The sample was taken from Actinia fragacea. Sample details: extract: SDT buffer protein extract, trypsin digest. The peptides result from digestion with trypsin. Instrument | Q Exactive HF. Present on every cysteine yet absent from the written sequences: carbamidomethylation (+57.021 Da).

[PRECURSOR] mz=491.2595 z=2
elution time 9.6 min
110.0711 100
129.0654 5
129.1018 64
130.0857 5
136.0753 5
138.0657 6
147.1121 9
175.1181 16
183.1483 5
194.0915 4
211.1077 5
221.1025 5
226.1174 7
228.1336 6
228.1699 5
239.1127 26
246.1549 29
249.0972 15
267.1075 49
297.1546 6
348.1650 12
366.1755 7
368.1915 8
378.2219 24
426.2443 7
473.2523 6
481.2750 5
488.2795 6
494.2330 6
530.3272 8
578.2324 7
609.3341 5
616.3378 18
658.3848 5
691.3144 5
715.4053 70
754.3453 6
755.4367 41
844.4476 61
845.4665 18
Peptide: HEVQIEAR, probability 0.99
Formula: C41H68N14O14
Calculated mass: 980.5039 Da
Precursor mass error: +0.5 ppm
Explained intensity: 60%
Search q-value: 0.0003
Protein: Protocadherin-like protein (LOC116305383, A0A6P8IZC5)
Location: 1570-1577
Neutral mass: 980.504 Da
Fragment ions:
110.0711 100 H immonium
129.0654 5 unknown
129.1018 64 unknown
130.0857 5 unknown
136.0753 5 unknown
138.0657 6 unknown
147.1121 9 unknown
175.1181 16 y1
183.1483 5 unknown
194.0915 4 unknown
211.1077 5 unknown
221.1025 5 unknown
226.1174 7 unknown
228.1336 6 int VQ
228.1699 5 unknown
239.1127 26 a2
246.1549 29 y2
249.0972 15 b2-H2O
267.1075 49 b2
297.1546 6 unknown
348.1650 12 b3-H2O
366.1755 7 b3
368.1915 8 unknown
378.2219 24 unknown
426.2443 7 unknown
473.2523 6 unknown
481.2750 5 unknown
488.2795 6 y4
494.2330 6 b4
530.3272 8 unknown
578.2324 7 unknown
609.3341 5 unknown
616.3378 18 y5
658.3848 5 unknown
691.3144 5 unknown
715.4053 70 y6
754.3453 6 unknown
755.4367 41 unknown
844.4476 61 y7
845.4665 18 unknown